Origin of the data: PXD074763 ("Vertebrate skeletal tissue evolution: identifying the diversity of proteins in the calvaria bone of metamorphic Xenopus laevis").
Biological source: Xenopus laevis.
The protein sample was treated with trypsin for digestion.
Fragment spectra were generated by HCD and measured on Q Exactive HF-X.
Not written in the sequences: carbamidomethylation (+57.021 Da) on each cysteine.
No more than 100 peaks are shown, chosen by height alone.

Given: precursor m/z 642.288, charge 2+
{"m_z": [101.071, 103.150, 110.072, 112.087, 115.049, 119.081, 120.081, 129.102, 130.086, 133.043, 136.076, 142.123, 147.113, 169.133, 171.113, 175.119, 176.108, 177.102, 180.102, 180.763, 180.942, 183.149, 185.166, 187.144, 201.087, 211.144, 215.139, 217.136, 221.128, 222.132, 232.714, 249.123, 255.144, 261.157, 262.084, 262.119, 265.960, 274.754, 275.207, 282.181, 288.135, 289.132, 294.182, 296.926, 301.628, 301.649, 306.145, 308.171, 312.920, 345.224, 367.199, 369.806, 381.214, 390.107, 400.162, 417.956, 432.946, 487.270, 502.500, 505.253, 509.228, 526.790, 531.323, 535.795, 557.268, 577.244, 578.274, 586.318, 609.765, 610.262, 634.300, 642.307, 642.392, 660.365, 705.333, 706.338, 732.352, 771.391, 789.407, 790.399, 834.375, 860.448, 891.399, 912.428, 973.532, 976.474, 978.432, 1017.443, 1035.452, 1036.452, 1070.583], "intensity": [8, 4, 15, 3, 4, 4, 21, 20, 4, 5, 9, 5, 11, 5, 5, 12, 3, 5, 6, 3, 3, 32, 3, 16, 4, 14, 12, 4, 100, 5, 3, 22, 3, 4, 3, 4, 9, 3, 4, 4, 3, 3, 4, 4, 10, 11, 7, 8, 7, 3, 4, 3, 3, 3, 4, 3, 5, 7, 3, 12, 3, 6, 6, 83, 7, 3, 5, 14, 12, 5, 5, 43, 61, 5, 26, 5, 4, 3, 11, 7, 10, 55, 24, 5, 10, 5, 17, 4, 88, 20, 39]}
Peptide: TFGSGEAECGLR
Confidence: 0.99
PTMs: only the fixed ones | Molecular formula: C52H82N16O20S | Explained intensity: 36% | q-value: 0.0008 | Protein: Prothrombin (f2.S, Q6DFJ5) | Protein's organism: Xenopus laevis | Neutral mass: 1282.561 Da | Order not shown by the fragments: T1-F2, G10-L11
Annotated peaks:
175.12 y1
345.22 y3
505.25 y4
634.30 y5
705.33 y6
834.38 y7
891.40 y8
978.43 y9
1035.45 y10
249.12 b2
306.15 b3
1017.44 y10-H2O
509.23 y10-H2O^2
288.14 b3-H2O
221.13 a2
112.09 R-NH3 immonium
120.08 F immonium
133.04 C(cam) immonium
222.13 a2 iso1
706.34 y6 iso1
1036.45 y10 iso1